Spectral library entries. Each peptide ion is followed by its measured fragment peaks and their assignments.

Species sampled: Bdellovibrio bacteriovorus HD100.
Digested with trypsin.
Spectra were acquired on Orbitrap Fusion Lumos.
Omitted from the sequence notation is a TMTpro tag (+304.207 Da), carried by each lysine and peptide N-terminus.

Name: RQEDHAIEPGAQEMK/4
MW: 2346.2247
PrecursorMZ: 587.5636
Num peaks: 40
155.0815 8 internal-PG
226.1182 7 internal-PGA
226.8220 48
241.0816 5
243.1438 7
291.6831 5 y_2 2+
305.2131 6 intact tag
309.1561 5
354.1761 11 internal-PGAQ
368.2266 5
411.2294 8 y_4-H2O 2+
417.2242 20 b_4 2+
428.5597 13 b_8 3+
451.3191 76 y_1
477.1093 6
480.2509 6
485.7548 33 b_5 2+
507.2768 12
512.2675 7 b_6-H2O 2+
520.7715 11
521.2715 40 b_6 2+
577.8151 44 b_7 2+
582.3587 50 y_2
628.3404 16
642.3354 100 b_8 2+
678.0928 5
693.3893 5 y_3-H2O
711.3990 22 y_3
719.3739 41 b_10 2+
740.8931 10
745.4419 5
754.8910 20 b_11 2+
800.5030 6
822.4340 5 y_4-NH3
833.4460 6 b_4
1072.6404 5
1102.2378 5
1162.5938 5
1283.6591 5 b_8
2298.3765 5
Probability correct: 99%

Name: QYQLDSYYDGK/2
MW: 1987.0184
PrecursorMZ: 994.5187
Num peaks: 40
224.0981 7
226.8128 49
226.8289 100
227.4780 8
230.1700 15
243.3676 8
243.8241 8
246.1428 6
305.2158 11 intact tag
405.2785 14 a_1
433.2726 65 b_1
451.3214 14 y_1
508.3426 73 y_2
596.3365 23 b_2
623.3672 21 y_3
724.3931 37 b_3
756.0923 8
786.4321 25 y_4
837.4794 19 b_4
907.9398 7
950.5016 9
952.5063 31 b_5
986.0131 10
1008.4996 8
1036.5276 24 y_6
1039.5375 14 b_6
1041.0662 7
1151.5536 14 y_7
1152.5568 14 y_7 isotope
1155.9135 9
1265.6292 11
1366.6670 8
1392.6959 8 y_9
1481.6962 26
1556.7659 16
1800.2943 8
1826.8939 16
1827.9003 49
1831.9127 27
1833.9164 31
Probability correct: 99%

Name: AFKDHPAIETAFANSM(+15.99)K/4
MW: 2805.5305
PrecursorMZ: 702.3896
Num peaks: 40
120.0806 10 imm F
226.8172 13
305.2144 8 intact tag
388.2877 10
393.9086 9
403.2405 32 b_5 3+
435.5918 9 b_6 3+
449.9391 16
451.3197 45 y_1
458.9370 11
459.2705 71 b_7 3+
487.6330 18
496.9650 39 b_8 3+
535.8276 42 b_4 2+
539.9791 53 b_9 3+
567.6582 96
573.6619 28 b_10 3+
591.3370 40
597.3408 29 b_11 3+
598.3547 16 y_2
603.8567 11
604.3569 100 b_5 2+
621.3892 15 y_3-CH4SO
685.3868 16 y_3
688.4022 21 b_7 2+
718.4058 7
730.9471 7
735.4321 15 y_4-CH4SO
744.9445 17 b_8 2+
799.4296 15 y_4
806.4684 9 y_5-CH4SO
809.4652 16 b_9 2+
850.9836 17 b_10-H2O 2+
859.9896 12 b_10 2+
870.4684 7 y_5
886.5035 14 b_11-H2O 2+
895.5084 18 b_11 2+
955.0431 7
969.0421 8 b_12 2+
1070.6482 8 b_4
Probability correct: 99%

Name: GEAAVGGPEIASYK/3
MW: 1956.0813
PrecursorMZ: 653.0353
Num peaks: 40
199.1080 12 internal-PE-CO
212.1032 6 internal-GGP
226.8143 5
226.8304 6
227.1027 52 internal-PE
230.1702 5
256.1291 5
284.1244 20 internal-GPE
305.2148 6 intact tag
313.1509 14
317.1798 5
340.1863 11 internal-PEI
341.1459 23 internal-GGPE
366.7139 10
395.2246 15
423.7363 8
426.2354 4
440.2149 6
450.3168 4
451.3201 70 y_1
491.2780 9 b_2
527.7786 7
562.3158 26 b_3
564.4059 4
605.3584 7 a_4
614.3837 45 y_2
632.3511 4
633.3531 81 b_4
683.4038 4 y_3-H2O
701.4155 77 y_3
704.4263 9 a_5
732.4214 85 b_5
754.4417 9 y_4-H2O
772.4524 63 y_4
789.4427 52 b_6
845.4620 6
846.4644 100 b_7
885.5364 11 y_5
1044.5620 6 a_9
1072.5592 38 b_9
Probability correct: 99%

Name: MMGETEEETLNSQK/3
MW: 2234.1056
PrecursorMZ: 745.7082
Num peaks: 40
187.1439 9
213.0868 18 internal-ET-H2O
226.8249 17
231.0973 14 internal-ET
241.0816 17 internal-EE-H2O
259.0922 24 internal-EE
305.2139 10 intact tag
324.1187 16
342.1291 16 internal-ETE-H2O
360.1395 14 internal-ETE
381.7250 8 y_4-H2O 2+
418.7016 39
427.7068 15
436.2542 36 b_1
451.3195 95 y_1
483.2224 48
492.2279 12
547.7434 16
556.7500 10
562.3516 21 y_2-NH3
567.2949 35 b_2
579.3777 43 y_2
624.3169 23 b_3
666.4099 67 y_3
671.7955 10
753.3585 100 b_4
762.4420 12 y_4-H2O
763.4262 42 y_4-NH3
780.4525 75 y_4
836.3954 29 b_5-H2O
854.4059 62 b_5
876.5101 12 y_5-NH3
893.5350 14 y_5
955.4553 9 a_6
965.4357 10 b_6-H2O
983.4489 84 b_6
1112.4913 47 b_7
1241.5336 29 b_8
1324.5723 29 b_9-H2O
1342.5789 16 b_9
Probability correct: 99%

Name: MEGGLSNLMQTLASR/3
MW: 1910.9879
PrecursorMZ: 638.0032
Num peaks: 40
136.0756 31
169.1334 15
175.1186 5 y_1
226.8129 7
226.8289 12
274.1876 7
281.6619 7
290.1752 5
333.1877 7 y_3
345.6904 23
402.2329 15
433.2726 9
436.2548 6 b_1
446.2718 7 y_4
547.3206 14 y_5
553.7942 8
562.3162 12
622.3196 5 b_3
657.3671 4 y_6-H2O
658.3552 4 y_6-NH3
675.3783 25 y_6
679.3394 44 b_4
689.3698 13
690.3741 100
764.4290 5 a_5
775.4655 7
792.4239 17 b_5
802.4551 11
803.4581 87
806.4183 31 y_7
861.4443 7 b_6-H2O
879.4539 7 b_6
919.5015 5 y_8
937.5197 9
965.5160 7
966.5214 45
993.4993 13 b_7
1079.6066 11
1120.5720 5 y_10
1718.9240 5
Probability correct: 99%